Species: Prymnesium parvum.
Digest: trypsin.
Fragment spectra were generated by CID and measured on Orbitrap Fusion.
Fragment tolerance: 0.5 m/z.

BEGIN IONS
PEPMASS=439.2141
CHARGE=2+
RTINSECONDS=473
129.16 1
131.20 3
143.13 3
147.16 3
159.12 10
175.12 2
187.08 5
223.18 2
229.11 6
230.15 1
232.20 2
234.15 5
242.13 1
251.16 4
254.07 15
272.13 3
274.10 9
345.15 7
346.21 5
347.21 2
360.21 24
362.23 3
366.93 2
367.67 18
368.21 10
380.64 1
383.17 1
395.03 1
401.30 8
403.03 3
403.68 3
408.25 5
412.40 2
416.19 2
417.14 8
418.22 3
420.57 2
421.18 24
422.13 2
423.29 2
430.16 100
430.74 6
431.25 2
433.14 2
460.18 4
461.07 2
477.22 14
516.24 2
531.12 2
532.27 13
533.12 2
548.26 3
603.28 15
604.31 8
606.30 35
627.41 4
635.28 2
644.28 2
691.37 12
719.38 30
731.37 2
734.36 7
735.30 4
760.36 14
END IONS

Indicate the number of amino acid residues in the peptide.
It contains 8 residues.

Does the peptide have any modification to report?
No, nothing to report.

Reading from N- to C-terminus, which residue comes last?
Lysine [K].

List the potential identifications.
#1 GTLEDQSK | 0.99

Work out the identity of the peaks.
131.20 = a2, 147.16 = y1, 159.12 = b2, 234.15 = y2, 254.07 = b3-H2O, 272.13 = b3, 345.15 = y3-NH3, 360.21 = y6²⁺, 362.23 = y3, 401.30 = b4, 430.16 = parent-H2O²⁺, 460.18 = y4-NH3, 461.07 = y4-NH3 isotope, 477.22 = y4, 516.24 = b5, 606.30 = y5, 644.28 = b6, 719.38 = y6, 731.37 = b7

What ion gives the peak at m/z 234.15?
m/z 234.15 is y2: the last 2 residues (SK), charge 1+.

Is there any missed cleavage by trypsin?
Zero.